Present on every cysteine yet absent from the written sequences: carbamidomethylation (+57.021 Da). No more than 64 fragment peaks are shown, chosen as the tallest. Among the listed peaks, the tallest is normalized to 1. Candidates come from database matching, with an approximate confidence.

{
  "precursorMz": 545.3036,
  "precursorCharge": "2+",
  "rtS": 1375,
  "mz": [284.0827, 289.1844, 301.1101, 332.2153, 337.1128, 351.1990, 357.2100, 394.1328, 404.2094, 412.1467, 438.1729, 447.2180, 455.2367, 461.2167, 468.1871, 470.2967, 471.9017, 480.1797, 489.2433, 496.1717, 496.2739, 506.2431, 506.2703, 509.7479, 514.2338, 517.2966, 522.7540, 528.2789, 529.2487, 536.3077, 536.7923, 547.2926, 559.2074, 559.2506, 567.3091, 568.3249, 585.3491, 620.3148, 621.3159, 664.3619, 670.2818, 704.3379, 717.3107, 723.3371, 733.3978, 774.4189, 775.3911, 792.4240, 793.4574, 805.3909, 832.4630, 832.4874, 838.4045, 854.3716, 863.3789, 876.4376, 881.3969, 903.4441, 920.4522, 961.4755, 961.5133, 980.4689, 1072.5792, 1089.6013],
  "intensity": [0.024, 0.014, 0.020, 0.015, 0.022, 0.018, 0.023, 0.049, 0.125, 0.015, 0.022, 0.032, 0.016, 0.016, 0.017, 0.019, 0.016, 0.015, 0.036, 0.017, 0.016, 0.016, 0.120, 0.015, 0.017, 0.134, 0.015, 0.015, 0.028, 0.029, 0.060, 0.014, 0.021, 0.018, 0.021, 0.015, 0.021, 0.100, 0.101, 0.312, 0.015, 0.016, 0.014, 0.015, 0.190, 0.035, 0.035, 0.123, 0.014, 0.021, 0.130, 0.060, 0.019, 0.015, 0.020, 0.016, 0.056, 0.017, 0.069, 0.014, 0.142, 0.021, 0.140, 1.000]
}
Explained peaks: 506.2703 = y4, 620.3148 = y5 +N, 733.3978 = y6 +L, 832.4630 = y7 +V, 961.5133 = y8 +Q[+0.9840], 357.2100 = b3 +KQ[+0.9840]V, 470.2967 = b4 +L, 489.2433 = y4-NH3, 567.3091 = b5-NH3, 664.3619 = b6-NH3, 536.3077 = prec-H2O++, 536.7923 = prec-NH3++, 1089.6013 = prec
Sequence: KQ[+0.9840]VLNPSFR [98%]
Chemical formula: C49H80N14O14
Precursor error: -4.8 ppm
Intensity explained: 57%
Protein match: Large ribosomal subunit assembly factor BipA (bipA, A0A0H3C6J8)
Organism: Caulobacter vibrioides
Observed mass: 1088.593 Da

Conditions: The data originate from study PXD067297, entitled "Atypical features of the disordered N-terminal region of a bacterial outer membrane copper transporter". The origin of the sample is Caulobacter vibrioides NA1000. Protease: trypsin. Acquisition was done on timsTOF Pro.